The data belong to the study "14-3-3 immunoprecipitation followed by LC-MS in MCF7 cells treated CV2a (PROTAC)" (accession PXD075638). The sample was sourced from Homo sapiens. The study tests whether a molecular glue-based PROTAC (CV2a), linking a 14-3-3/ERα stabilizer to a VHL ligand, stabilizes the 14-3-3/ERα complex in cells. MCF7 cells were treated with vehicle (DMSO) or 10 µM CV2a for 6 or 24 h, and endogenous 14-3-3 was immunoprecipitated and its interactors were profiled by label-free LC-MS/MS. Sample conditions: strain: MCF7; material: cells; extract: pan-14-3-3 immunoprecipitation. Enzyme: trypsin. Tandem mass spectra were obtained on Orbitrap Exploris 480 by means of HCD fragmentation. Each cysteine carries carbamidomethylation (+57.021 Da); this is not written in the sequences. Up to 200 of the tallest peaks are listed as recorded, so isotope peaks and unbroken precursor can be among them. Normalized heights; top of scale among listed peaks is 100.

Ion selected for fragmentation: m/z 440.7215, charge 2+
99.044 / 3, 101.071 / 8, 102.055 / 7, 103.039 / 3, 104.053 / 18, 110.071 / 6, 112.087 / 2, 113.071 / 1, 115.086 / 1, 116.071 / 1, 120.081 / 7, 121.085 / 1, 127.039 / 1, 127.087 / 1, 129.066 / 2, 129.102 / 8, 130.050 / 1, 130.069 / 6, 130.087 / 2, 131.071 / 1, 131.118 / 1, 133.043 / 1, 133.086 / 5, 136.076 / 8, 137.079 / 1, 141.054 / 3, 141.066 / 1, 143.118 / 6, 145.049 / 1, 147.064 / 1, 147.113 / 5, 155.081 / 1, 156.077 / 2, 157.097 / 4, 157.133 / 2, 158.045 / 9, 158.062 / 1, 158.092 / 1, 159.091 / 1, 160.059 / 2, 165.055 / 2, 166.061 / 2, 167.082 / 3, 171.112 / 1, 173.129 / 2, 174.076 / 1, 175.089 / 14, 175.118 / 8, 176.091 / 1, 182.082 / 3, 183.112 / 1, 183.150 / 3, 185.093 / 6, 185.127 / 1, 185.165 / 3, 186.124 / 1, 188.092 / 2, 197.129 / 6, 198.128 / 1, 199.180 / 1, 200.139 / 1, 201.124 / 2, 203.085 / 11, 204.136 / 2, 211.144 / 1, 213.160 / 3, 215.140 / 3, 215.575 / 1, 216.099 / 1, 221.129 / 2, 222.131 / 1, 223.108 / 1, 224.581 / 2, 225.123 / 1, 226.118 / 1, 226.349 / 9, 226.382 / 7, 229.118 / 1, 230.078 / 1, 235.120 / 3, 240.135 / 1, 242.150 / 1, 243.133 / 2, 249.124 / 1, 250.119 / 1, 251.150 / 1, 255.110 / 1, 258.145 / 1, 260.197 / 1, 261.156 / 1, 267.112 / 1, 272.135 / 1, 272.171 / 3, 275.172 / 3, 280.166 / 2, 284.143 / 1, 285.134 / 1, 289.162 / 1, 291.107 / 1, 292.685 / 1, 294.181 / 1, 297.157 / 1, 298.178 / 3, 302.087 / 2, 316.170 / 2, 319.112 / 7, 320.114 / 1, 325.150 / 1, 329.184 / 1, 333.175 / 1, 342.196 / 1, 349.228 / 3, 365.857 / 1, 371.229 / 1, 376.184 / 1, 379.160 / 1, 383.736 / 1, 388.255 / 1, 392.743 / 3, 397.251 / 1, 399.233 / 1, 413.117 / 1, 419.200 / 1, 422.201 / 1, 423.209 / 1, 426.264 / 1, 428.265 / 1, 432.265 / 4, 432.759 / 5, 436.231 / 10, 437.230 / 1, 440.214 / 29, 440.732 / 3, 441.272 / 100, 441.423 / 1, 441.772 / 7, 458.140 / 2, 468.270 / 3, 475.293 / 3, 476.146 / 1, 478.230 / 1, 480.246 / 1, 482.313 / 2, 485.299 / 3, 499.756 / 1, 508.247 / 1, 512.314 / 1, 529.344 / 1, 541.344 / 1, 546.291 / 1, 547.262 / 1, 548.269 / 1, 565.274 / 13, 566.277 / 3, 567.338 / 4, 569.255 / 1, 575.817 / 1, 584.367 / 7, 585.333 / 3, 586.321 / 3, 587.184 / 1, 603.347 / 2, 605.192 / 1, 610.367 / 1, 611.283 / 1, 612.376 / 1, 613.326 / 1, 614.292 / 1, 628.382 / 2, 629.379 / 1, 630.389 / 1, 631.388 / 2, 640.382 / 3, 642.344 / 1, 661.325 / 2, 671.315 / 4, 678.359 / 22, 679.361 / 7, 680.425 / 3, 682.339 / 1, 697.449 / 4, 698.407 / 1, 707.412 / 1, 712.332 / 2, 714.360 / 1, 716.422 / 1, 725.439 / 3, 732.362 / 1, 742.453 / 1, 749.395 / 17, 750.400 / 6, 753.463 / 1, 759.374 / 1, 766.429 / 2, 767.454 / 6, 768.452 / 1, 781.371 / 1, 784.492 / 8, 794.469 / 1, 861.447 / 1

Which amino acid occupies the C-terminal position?
R = arginine.

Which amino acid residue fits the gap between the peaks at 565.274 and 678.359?
The step is 113.085; leucine or isoleucine (L/I) has residue mass 113.084 and matches it.

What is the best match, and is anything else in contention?
MALEFNR - very high, 99%

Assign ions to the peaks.
imm. E (102.055); imm. M (104.053); imm. R-NH3 (112.087); imm. F (120.081); imm. F isotope (121.085); y1-NH3+ (158.092); a2+ (175.089); y1+ (175.118); a2+ isotope (176.091); b2+ (203.085); y2-NH3+ (272.135); y2+ (289.162); b3+ (316.170); y3-NH3+ (419.200); y3+ (436.231); y3+ isotope (437.230); y4-H2O+ (547.262); y4+ (565.274); y4+ isotope (566.277); y5-NH3+ (661.325); y5+ (678.359); y5+ isotope (679.361); y6-NH3+ (732.362); y6+ (749.395); y6+ isotope (750.400)

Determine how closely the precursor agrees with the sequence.
m/z calculated: 440.7209. Resulting error: +1.3 ppm.

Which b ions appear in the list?
b2 and b3.

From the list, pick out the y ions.
y1, y2, y3, y4, y5 and y6.

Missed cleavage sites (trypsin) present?
Zero.